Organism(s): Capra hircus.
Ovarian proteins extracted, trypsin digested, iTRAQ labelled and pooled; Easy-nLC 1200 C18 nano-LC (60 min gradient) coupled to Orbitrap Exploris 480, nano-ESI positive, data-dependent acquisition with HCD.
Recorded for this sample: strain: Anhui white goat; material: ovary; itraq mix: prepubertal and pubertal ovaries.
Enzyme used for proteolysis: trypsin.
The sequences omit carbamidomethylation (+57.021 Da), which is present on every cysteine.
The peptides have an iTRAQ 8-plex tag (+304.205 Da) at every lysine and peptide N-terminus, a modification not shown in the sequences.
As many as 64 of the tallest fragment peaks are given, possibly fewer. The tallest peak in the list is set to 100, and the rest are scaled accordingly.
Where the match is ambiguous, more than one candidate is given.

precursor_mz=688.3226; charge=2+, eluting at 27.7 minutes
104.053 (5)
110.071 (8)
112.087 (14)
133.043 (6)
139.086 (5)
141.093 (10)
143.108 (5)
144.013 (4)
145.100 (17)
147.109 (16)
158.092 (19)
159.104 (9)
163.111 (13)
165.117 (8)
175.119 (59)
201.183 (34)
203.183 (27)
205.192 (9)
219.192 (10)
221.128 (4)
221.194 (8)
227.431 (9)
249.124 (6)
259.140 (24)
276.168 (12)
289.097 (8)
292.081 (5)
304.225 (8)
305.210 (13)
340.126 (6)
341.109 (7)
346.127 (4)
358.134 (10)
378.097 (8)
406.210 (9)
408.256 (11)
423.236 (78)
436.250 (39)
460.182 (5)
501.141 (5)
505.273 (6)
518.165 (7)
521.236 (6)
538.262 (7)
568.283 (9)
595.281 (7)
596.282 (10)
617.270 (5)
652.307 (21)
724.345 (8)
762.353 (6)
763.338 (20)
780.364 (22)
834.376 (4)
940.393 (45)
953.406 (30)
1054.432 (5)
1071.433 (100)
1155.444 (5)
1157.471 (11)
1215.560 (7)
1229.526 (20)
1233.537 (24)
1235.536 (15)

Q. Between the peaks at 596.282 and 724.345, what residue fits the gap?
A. The spacing comes out at 128.063. That corresponds to glutamine (Q), residue mass 128.059.

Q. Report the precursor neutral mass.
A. From (m/z − 1.00728) × 2 we get 1374.631 Da.

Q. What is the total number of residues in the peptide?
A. Its length is 9 residues.

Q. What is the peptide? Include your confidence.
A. MCQGGDFTR
How sure: 0.99

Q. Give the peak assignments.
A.
mz,ion
175.119,y1
276.168,y2
423.236,y3
538.262,y4
595.281,y5
652.307,y6
780.364,y7
940.393,y8
436.250,b1
596.282,b2
724.345,b3
953.406,b6
158.092,y1-NH3
259.140,y2-NH3
406.210,y3-NH3
521.236,y4-NH3
762.353,y7-H2O
763.338,y7-NH3
408.256,a1
568.283,a2
221.128,int FT-CO
249.124,int FT
289.097,int CQ
358.134,int QGGD
104.053,Imm-M
112.087,Imm-R-NH3
133.043,Imm-C(cam)
305.210,intact tag

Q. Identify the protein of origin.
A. Peptidyl-prolyl cis-trans isomerase (PPIA, A0A452FNS1), residues 61 to 69 (shared; other genes: 5).

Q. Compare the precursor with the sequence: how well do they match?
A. That is an error of -1.5 ppm, since the calculated m/z is 688.3236.